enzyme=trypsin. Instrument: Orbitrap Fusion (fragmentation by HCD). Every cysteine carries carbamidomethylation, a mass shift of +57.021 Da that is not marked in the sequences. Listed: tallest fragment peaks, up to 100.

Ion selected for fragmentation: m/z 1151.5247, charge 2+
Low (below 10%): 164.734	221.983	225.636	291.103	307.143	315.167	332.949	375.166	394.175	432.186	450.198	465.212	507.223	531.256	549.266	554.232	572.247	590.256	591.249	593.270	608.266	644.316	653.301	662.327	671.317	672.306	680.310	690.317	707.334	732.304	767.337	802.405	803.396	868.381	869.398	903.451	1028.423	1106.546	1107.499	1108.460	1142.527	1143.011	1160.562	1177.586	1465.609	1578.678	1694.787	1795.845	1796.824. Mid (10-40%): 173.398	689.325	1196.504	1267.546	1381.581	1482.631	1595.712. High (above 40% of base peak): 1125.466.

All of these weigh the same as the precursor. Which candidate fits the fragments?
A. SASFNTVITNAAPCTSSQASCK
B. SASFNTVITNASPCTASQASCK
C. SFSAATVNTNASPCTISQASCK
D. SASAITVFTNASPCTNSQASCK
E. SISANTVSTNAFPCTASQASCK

Answer: A
Matching the b and y ions to the spectrum gives 21 for A, 16 for B, 6 for C, 5 for D and 5 for E.

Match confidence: almost certain
Peaks accounted for: 307.143 y(2); 315.167 int. NTV; 375.166 b(4)-H2O; 394.175 y(3); 450.198 int. SFNT; 465.212 y(4); 507.223 b(5); 590.256 b(6)-H2O; 593.270 y(5); 608.266 b(6); 680.310 y(6); 689.325 b(7)-H2O; 690.317 b(7)-NH3; 707.334 b(7); 767.337 y(7); 802.405 b(8)-H2O; 803.396 b(8)-NH3; 868.381 y(8); 903.451 b(9)-H2O; 1028.423 y(9); 1106.546 b(11); 1125.466 y(10); 1142.527 prec-H2O++; 1143.011 prec-NH3++; 1160.562 b(12)-NH3; 1177.586 b(12); 1196.504 y(11); 1267.546 y(12); 1381.581 y(13); 1465.609 y(14)-NH3; 1482.631 y(14); 1578.678 y(15)-NH3; 1595.712 y(15); 1694.787 y(16); 1795.845 y(17)